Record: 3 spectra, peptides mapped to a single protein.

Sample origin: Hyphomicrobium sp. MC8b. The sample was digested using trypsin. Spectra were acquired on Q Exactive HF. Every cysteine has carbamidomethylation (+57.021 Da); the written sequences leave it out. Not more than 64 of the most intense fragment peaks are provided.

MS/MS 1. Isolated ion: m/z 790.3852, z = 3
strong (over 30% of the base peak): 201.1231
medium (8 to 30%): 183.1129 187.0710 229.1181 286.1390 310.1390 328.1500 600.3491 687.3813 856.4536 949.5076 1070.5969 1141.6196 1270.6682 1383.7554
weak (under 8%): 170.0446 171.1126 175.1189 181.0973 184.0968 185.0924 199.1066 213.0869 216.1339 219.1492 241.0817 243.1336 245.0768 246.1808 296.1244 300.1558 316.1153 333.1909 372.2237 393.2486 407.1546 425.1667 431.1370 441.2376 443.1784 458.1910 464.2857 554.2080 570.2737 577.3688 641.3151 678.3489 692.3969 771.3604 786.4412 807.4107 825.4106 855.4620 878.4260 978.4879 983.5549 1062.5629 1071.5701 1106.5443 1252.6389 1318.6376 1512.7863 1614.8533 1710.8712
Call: DLGEEDPTEIEASKYDLAFVK, confident, 99%
Peaks accounted for:
  246.1808 y2+
  393.2486 y3+
  464.2857 y4+
  577.3688 y5+
  692.3969 y6+
  855.4620 y7+
  983.5549 y8+
  1070.5969 y9+
  1141.6196 y10+
  1270.6682 y11+
  1383.7554 y12+
  1512.7863 y13+
  1710.8712 y15+
  229.1181 b2+
  286.1390 b3+
  1252.6389 y11-H2O+
  201.1231 a2+
  171.1126 internal LG
  181.0973 internal PT-H2O
  185.0924 internal DP-CO
  187.0710 internal GE
  199.1066 internal PT
  213.0869 internal DP
  216.1339 internal SK
  243.1336 internal EI
  245.0768 internal ED
  300.1558 internal LGE
  310.1390 internal PTE-H2O
  316.1153 internal GEE
  328.1500 internal PTE
  431.1370 internal GEED
  443.1784 internal EDPT
  570.2737 internal PTEIE
  641.3151 internal PTEIEA

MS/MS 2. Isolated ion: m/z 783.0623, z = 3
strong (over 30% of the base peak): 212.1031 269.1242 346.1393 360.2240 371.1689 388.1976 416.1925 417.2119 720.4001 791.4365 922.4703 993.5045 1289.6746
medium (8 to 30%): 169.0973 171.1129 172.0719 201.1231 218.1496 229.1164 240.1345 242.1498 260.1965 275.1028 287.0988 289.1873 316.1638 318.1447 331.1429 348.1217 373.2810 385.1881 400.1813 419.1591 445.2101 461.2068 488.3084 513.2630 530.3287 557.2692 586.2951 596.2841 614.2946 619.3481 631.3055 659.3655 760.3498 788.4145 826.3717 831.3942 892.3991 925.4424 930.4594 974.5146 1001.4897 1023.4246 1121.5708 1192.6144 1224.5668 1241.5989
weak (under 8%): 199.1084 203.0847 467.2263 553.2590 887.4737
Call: LDGNIGCLVNGAGLAMATMDIIK, confident, 99%
Peaks accounted for:
  260.1965 y2+
  373.2810 y3+
  488.3084 y4+
  619.3481 y5+
  720.4001 y6+
  791.4365 y7+
  922.4703 y8+
  993.5045 y9+
  974.5146 y19++
  229.1164 b2+
  400.1813 b4+
  513.2630 b5+
  1241.5989 b13+
  553.2590 b6-NH3+
  826.3717 b8-NH3+
  925.4424 b9-NH3+
  1224.5668 b13-NH3+
  201.1231 a2+
  242.1498 internal AGL
  287.0988 internal DGN
  331.1429 internal IGC
  348.1217 internal TMD
  419.1591 internal ATMD
  461.2068 internal TMDI

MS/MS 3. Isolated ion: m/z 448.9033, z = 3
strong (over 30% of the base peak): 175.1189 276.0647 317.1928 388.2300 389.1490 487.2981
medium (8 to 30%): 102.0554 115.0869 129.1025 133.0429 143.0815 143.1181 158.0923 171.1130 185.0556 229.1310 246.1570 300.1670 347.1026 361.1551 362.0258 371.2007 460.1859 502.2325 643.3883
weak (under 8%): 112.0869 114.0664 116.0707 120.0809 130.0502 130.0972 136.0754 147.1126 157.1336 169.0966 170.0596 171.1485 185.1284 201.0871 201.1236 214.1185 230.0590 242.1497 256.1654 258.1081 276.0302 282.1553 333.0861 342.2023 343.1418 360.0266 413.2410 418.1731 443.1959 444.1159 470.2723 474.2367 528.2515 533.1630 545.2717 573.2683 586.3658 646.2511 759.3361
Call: CDIIAEGVVAAAR, confident, 99%
Peaks accounted for:
  175.1189 y1+
  246.1570 y2+
  317.1928 y3+
  388.2300 y4+
  487.2981 y5+
  586.3658 y6+
  643.3883 y7+
  276.0647 b2+
  389.1490 b3+
  502.2325 b4+
  573.2683 b5+
  759.3361 b7+
  158.0923 y1-NH3+
  229.1310 y2-NH3+
  300.1670 y3-NH3+
  371.2007 y4-NH3+
  470.2723 y5-NH3+
  133.0429 a1+
  361.1551 a3+
  474.2367 a4+
  545.2717 a5+
  115.0869 internal AA-CO
  143.0815 internal AA
  143.1181 internal VA-CO
  157.1336 internal IA-CO
  171.1130 internal VA
  185.1284 internal IA
  201.0871 internal AE
  214.1185 internal AAA
  242.1497 internal VAA
  256.1654 internal GVV
  258.1081 internal AEG
  342.2023 internal DII
  413.2410 internal DIIA
  102.0554 imm E
  112.0869 imm R-NH3

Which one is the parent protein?
Succinate--CoA ligase [ADP-forming] subunit beta (sucC, A0A1I7NSH0, Hyphomicrobium facile).

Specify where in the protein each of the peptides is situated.
DLGEEDPTEIEASKYDLAFVK (244-264), LDGNIGCLVNGAGLAMATMDIIK (265-287), CDIIAEGVVAAAR (335-347).

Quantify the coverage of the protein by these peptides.
14% of the protein: 57 of 399 residues.